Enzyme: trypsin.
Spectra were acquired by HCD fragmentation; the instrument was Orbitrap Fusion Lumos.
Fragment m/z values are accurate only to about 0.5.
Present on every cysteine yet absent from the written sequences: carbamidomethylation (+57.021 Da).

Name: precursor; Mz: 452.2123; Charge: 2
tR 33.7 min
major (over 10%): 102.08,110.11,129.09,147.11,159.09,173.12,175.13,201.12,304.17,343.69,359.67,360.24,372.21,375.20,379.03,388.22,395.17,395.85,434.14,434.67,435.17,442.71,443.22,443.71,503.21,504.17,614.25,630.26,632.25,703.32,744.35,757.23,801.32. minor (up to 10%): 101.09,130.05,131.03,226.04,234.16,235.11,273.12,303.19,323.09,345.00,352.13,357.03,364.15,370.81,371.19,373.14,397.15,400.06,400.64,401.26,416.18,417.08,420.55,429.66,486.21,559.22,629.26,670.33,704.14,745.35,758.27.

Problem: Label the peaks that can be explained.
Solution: 175.13 y1 +R | 304.17 y2 +E | 375.20 y3 +A | 503.21 y4 +Q | 632.25 y5 +E | 703.32 y6 +A | 352.13 y6^2+ | 201.12 b2 +EA | 401.26 b4 +AE | 486.21 y4-NH3 | 614.25 y5-H2O | 102.08 a1 | 173.12 a2 | 443.22 p-H2O^2+ | 504.17 y4 M+1 | 704.14 y6 M+1

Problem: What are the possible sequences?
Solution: EAAEQAER
Estimated confidence: 99%

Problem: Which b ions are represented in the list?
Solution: b2 and b4.